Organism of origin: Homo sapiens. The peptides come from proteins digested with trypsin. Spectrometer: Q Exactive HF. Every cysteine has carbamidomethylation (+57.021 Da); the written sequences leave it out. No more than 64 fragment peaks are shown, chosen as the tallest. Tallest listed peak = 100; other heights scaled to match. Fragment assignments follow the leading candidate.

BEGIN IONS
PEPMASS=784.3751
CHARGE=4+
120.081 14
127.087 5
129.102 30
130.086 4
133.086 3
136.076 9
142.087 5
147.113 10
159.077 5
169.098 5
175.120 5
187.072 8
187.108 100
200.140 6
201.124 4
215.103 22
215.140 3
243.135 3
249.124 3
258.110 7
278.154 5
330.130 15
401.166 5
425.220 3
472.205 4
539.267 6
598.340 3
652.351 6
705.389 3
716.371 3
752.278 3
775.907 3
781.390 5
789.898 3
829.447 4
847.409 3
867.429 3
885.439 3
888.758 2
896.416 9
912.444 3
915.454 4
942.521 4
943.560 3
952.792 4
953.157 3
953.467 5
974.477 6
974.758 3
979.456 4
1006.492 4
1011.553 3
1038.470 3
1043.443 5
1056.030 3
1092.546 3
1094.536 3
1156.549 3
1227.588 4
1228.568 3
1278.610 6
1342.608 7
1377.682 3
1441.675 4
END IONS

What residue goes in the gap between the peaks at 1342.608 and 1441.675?
The observed gap, 99.067, agrees with the residue mass of valine (V), 99.068.

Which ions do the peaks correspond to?
147.113 -> y1 +K, 278.154 -> y2 +M, 425.220 -> y3 +F, 539.267 -> y4 +N, 652.351 -> y5 +I, 781.390 -> y6 +E, 896.416 -> y7 +D, 1043.443 -> y8 +M(+15.99), 1156.549 -> y9 +L, 1227.588 -> y10 +A, 1342.608 -> y11 +D, 1441.675 -> y12 +V, 885.439 -> y15^2 +EAK, 1006.492 -> y17^2 +EL, 1056.030 -> y18^2 +V, 215.103 -> b2 +DV, 330.130 -> b3 +D, 401.166 -> b4 +A, 472.205 -> b5 +A, 847.409 -> b15^2, 129.102 -> y1-18, 130.086 -> y1-17, 979.456 -> y8-64, 1092.546 -> y9-64, 1278.610 -> y11-64, 1377.682 -> y12-64, 187.108 -> a2, 159.077 -> internal DA-28, 187.072 -> internal DA, 200.140 -> internal AK, 215.140 -> internal EL-28, 243.135 -> internal EL, 258.110 -> internal DAA, 120.081 -> imm F, 136.076 -> imm Y

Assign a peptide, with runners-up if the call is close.
DVDAAYM(+15.99)NKVELEAKVDALM(+15.99)DEINFMK (0.99)